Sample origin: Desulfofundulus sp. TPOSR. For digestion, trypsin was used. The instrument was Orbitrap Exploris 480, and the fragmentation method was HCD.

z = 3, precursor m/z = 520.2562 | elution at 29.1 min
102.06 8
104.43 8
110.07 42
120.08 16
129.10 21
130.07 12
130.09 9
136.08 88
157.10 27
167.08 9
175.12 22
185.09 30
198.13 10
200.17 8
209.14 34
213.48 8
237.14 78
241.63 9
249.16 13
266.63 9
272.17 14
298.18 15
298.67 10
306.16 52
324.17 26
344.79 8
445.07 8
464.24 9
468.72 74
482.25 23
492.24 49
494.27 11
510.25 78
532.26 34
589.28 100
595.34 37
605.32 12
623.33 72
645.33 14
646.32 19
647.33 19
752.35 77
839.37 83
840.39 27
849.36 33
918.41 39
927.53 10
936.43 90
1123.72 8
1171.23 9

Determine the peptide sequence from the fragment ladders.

The precursor at m/z 520.2562 with charge 3+ has a neutral mass of 1557.747 Da.

The y series is read from the C-terminus and starts from water plus a proton (19.018):
y1 175.12: +156.10 = R
y2 306.16: +131.04 = M
y4 532.26: +226.10 = a gap that fits E + P (order open)
y5 589.28: +57.02 = G
y6 752.35: +163.07 = Y
y7 839.37: +87.02 = S
y8 936.43: +97.06 = P
Beyond the last y ion, up to the whole peptide (MH+): 622.32 = a gap (residues unknown)

b series | from N-terminus | start H+ (1.007):
b2 237.14: +236.13 = a gap that fits H + V (order open)
b3 324.17: +87.03 = S
b4 510.25: +186.08 = W
b5 623.33: +113.08 = L/I

From these steps alone: <gap 236.13>SWLPSYG<gap 226.10>MR. I and L are not distinguished.

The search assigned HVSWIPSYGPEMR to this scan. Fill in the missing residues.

236.13 = HV (calculated 236.127)
226.10 = PE (calculated 226.095)
Calculated mass 1557.740 Da; observed 1557.747 Da.

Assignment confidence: firm, 99%
Assigned peaks: 175.12: y1 | 306.16: y2 | 532.26: y4 | 266.63: y4²⁺ | 589.28: y5 | 752.35: y6 | 839.37: y7 | 936.43: y8 | 468.72: y8²⁺ | 237.14: b2 | 324.17: b3 | 510.25: b4 | 623.33: b5 | 918.41: y8-H2O | 492.24: b4-H2O | 605.32: b5-H2O | 209.14: a2 | 482.25: a4 | 595.34: a5 | 157.10: internal PS-CO | 167.08: internal PS-H2O | 185.09: internal PS | 298.18: internal IPS | 102.06: imm E | 110.07: imm H | 136.08: imm Y